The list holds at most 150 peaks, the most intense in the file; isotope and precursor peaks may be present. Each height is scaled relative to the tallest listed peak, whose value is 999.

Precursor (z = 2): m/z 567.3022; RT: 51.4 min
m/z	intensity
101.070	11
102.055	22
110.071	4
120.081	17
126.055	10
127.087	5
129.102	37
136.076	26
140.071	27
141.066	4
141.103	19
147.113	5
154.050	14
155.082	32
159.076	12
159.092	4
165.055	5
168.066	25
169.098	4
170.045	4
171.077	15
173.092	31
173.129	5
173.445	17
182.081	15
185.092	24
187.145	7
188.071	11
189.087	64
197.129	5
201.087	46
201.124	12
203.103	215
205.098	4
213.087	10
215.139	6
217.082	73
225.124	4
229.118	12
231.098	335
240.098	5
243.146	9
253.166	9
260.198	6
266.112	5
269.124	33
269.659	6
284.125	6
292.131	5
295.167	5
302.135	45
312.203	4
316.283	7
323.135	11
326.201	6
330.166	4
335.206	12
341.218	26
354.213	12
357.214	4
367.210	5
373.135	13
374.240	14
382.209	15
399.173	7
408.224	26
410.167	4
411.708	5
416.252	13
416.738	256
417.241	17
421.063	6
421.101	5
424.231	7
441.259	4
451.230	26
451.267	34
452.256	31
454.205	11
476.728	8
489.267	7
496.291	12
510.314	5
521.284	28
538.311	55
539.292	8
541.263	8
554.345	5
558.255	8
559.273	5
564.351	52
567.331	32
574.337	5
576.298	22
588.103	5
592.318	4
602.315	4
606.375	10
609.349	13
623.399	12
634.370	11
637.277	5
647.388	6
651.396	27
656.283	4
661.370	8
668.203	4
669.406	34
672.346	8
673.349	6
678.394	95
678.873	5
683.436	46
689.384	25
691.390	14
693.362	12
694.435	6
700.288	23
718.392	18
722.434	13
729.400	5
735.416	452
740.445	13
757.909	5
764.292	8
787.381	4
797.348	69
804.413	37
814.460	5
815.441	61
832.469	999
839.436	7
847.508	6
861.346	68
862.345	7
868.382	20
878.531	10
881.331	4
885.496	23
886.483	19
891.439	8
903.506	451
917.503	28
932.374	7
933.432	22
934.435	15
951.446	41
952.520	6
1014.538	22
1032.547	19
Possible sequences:
1) TEAPGNLRLY - almost certain, 99%
Mods: none
Theoretical neutral mass: 1132.5877 Da
Matched intensity: 70%
Bonds covered: 9 of 9
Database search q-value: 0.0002
Species: Homo sapiens
Neutral mass: 1132.590 Da
Fragment matches:
102.055 Imm-E
127.087 internal PG-CO
136.076 Imm-Y
141.103 internal AP-CO
155.082 internal PG
169.098 internal AP
173.092 internal EA-CO
182.081 y1
201.087 internal EA
203.103 a2
213.087 b2-H2O
231.098 b2
269.124 internal PGN
284.125 b3-H2O
295.167 y2
302.135 b3
382.209 internal PGNL
408.224 y7-NH3^2
411.708 b8-NH3^2
416.738 y7^2
417.241 y7^2 iso1
441.259 internal GNLR
451.267 y3
452.256 y8^2
538.311 internal PGNLR
564.351 y4
651.396 internal PGNLRL
661.370 y5-NH3
678.394 y5
718.392 y6-NH3
735.416 y6
815.441 y7-NH3
832.469 y7
839.436 b8
886.483 y8-NH3
903.506 y8
952.520 b9
1014.538 y9-H2O
1032.547 y9

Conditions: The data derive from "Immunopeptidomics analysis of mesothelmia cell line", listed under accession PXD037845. Organism: Homo sapiens. There was no protease digestion in this experiment. The instrument was Orbitrap Fusion.